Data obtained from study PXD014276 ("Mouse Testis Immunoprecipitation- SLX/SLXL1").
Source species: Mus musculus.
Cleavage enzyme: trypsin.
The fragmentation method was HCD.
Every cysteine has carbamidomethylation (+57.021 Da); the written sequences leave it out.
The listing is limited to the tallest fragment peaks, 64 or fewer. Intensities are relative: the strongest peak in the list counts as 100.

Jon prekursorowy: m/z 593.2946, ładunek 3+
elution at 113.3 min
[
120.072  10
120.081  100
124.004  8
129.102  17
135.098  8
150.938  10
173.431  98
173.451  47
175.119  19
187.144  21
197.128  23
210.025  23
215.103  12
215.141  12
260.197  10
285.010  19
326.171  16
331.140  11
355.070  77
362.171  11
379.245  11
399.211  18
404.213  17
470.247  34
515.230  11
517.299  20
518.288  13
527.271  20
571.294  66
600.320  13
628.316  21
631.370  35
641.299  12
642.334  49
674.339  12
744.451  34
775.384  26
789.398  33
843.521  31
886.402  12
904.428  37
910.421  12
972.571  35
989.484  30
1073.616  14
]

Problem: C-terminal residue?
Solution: R = arginine.

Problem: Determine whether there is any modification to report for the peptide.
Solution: No.

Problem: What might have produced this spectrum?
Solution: TPVCGIFVDFATASHR (prob. 99%)

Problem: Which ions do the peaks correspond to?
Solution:
175.119 → y1
399.211 → y3
470.247 → y4
571.294 → y5
642.334 → y6
789.398 → y7
904.428 → y8
515.230 → b5
628.316 → b6
775.384 → b7
989.484 → b9
600.320 → a6
362.171 → int. FVD
674.339 → int. PVCGIF
120.081 → imm. F

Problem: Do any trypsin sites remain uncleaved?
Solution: No, none.